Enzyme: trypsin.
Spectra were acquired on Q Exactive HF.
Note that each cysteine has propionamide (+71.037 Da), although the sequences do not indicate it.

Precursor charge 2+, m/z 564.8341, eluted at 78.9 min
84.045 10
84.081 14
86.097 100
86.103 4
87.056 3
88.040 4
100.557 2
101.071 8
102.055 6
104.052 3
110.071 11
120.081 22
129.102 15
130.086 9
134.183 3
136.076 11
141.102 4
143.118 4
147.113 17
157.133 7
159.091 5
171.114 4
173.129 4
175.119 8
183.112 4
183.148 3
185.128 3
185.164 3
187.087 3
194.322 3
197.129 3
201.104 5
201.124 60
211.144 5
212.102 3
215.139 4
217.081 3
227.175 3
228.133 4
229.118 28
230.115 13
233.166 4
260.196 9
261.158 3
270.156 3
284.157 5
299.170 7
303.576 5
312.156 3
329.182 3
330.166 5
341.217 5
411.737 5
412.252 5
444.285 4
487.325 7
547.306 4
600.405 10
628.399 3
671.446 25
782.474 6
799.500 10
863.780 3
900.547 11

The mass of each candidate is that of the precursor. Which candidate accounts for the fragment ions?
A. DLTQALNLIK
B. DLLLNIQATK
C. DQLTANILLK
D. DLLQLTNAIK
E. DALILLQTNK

DLTQALNLIK, listed as A. b and y ions that find a matching peak: 9 for A, 3 for B, 4 for C, 4 for D and 2 for E.

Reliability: high
Peaks accounted for: [(86.097, "imm(L/I)"), (201.124, "a2"), (229.118, "b2"), (671.446, "y6"), (147.113, "y1"), (129.102, "y1-H2O"), (84.081, "imm(K-NH3)"), (230.115, "internal TQ"), (900.547, "y8"), (600.405, "y5"), (84.045, "imm(Q-NH3)"), (799.500, "y7"), (130.086, "y1-NH3"), (260.196, "y2"), (101.071, "imm(Q)"), (299.170, "internal ALN"), (487.325, "y4"), (157.133, "internal AL-CO"), (782.474, "y7-NH3"), (412.252, "internal ALNL"), (341.217, "internal LNL"), (330.166, "b3"), (88.040, "a1"), (215.139, "internal LT"), (228.133, "internal LN"), (197.129, "internal LT-H2O"), (227.175, "internal LI"), (87.056, "imm(N)"), (212.102, "internal TQ-H2O"), (312.156, "b3-H2O"), (185.128, "internal AL")]